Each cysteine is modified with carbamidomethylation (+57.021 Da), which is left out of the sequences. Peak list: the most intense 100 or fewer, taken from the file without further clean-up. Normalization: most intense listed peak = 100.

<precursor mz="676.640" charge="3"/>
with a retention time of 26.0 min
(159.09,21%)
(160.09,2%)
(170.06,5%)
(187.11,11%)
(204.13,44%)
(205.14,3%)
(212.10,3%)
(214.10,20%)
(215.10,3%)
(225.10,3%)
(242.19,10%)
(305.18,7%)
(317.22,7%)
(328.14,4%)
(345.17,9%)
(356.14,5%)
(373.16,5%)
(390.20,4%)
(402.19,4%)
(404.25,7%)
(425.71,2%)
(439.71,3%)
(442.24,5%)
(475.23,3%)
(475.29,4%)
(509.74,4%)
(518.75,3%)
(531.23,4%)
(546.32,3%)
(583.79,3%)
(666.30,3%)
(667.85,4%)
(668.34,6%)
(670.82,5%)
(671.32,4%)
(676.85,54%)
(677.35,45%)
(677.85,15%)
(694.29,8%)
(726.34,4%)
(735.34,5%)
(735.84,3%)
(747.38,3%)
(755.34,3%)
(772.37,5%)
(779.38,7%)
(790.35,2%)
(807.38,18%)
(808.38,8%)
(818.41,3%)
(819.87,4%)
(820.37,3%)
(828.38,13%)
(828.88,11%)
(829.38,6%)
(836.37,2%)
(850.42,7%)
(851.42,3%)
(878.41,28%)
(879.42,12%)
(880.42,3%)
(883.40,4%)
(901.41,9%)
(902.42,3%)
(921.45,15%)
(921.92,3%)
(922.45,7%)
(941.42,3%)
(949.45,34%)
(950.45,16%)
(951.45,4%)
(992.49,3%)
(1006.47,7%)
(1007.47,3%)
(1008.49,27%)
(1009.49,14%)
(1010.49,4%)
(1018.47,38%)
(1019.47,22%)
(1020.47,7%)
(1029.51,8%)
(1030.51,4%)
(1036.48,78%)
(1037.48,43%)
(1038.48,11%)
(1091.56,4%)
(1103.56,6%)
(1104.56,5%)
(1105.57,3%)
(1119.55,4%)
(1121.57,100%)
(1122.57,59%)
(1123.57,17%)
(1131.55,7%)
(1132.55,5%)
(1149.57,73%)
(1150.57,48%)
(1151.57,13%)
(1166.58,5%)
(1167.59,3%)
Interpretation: WWWESSHKECGLHSAK [99%]
PTMs: only the fixed ones; Molecular formula: C92H126N26O25S; Calculated mass: 2026.9108 Da; Matched intensity: 12%; Species: Flavobacterium johnsoniae; Residues whose order the peaks leave open: C10-L12, S14-K16
Annotation: y3 = 305.18; y4 = 442.24; y7 = 772.37; y8 = 901.41; y9 = 1029.51; y10 = 1166.58; y10 2+ = 583.79; y12 2+ = 670.82; y13 2+ = 735.34; y14 2+ = 828.38; b2 = 373.16; y8-H2O = 883.40; y13-H2O 2+ = 726.34; y14-NH3 2+ = 819.87; a2 = 345.17; Imm-W = 159.09; Imm-W 13C = 160.09; y12 2+ 13C = 671.32; y13 2+ 13C = 735.84; y14-NH3 2+ 13C = 820.37; y14 2+ 13C = 828.88; y14 2+ 13C2 = 829.38; y8 13C = 902.42; y9 13C = 1030.51; y10 13C = 1167.59

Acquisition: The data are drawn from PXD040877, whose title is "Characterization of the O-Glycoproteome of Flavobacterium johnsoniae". The biological material was derived from Flavobacterium johnsoniae UW101. Experimental condition: strain: UW101; material: soluble fraction; extract: SDS-PAGE gel bands, trypsin digest. The proteins were cleaved with trypsin. Mass spectrometer: Orbitrap Fusion Lumos.